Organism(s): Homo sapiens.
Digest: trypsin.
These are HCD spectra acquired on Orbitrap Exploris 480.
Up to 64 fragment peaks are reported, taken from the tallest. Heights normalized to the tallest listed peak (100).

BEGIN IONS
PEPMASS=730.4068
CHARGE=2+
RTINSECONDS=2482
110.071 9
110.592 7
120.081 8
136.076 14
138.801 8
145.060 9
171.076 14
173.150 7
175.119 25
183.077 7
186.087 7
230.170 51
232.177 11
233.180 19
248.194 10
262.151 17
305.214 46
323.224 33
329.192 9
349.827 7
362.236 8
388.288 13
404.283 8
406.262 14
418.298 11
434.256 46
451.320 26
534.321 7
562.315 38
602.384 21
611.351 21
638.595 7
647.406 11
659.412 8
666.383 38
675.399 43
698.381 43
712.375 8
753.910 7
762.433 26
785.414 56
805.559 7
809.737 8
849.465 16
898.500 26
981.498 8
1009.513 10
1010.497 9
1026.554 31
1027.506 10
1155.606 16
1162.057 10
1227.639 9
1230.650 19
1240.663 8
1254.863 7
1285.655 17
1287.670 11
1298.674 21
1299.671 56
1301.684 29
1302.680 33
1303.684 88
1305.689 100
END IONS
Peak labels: 451.320 y1 | 611.351 y2 | 698.381 y3 | 785.414 y4 | 898.500 y5 | 1026.554 y6 | 434.256 b1 | 562.315 b2 | 675.399 b3 | 762.433 b4 | 849.465 b5 | 406.262 a1 | 534.321 a2 | 647.406 a3 | 305.214 tag ion
Possible identities:
1. (+304.21)-EQLSSC(+57.02)K(+304.21) [0.99]
PTMs: a TMTpro tag on the N-terminus, carbamidomethylation on C6 and a TMTpro tag on K7
Formula: C49[13C]14H108N12[15N]4O20S
Calculated mass: 1458.7998 Da
Bond coverage: 6 of 6
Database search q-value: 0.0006
Protein match: Uncharacterized protein C11orf96 (C11orf96, Q7Z7L8)
Location: 102-108
Protein's organism: Homo sapiens
Measured neutral mass: 1458.799 Da
Residues the ladder does not order: none